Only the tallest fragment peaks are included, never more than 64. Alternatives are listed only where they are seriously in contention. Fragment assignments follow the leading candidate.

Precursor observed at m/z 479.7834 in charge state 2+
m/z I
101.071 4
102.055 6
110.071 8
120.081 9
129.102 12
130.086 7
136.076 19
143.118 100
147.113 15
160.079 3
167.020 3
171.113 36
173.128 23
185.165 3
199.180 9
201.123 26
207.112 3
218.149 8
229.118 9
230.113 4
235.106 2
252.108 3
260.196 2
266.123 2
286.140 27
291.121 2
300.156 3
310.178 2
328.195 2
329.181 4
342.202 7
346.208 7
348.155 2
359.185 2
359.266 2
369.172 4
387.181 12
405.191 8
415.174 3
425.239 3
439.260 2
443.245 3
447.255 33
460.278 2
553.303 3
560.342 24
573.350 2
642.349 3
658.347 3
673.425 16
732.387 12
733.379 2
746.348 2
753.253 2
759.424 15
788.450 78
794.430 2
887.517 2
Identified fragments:
147.11  y1 +K
218.15  y2 +A
346.21  y3 +Q
447.26  y4 +T
560.34  y5 +L
673.43  y6 +L
788.45  y7 +D
887.52  y8 +V
171.11  b2 +AV
286.14  b3 +D
129.10  y1-H2O
130.09  y1-NH3
201.12  y2-NH3
329.18  y3-NH3
143.12  a2
229.12  internal DL
230.11  internal TQ
342.20  internal DLL
101.07  imm(Q)
Possible sequences:
- AVDLLTQAK: confident
Modifications: none; Calculated monoisotopic mass: 957.5495 Da; Error: +2.9 ppm; Intensity explained: 68%; Bond coverage: 8 of 8; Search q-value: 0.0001; Protein: HTH-type transcriptional regulator HexR (VC_1148, Q9KSV8); Taxon: Vibrio cholerae; Order taken from the database: none

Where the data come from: Organism(s): Vibrio cholerae O1 biovar El Tor str. N16961. Anti-FLAG co-immunoprecipitation from mid-log LB cultures; SP3 cleanup, reduction, alkylation, trypsin digestion; nanoLC on Acclaim PepMap C18 (50 cm) coupled to Q Exactive Plus; Proteome Discoverer SequestHT search. Recorded for this sample: material: cell lysate immunoprecipitate; genotype: wild type with empty vector control; treatment: anti-FLAG pull-down; medium: LB; time: mid-log phase. Protease used: trypsin. Tandem mass spectra were obtained on Q Exactive Plus by means of HCD fragmentation.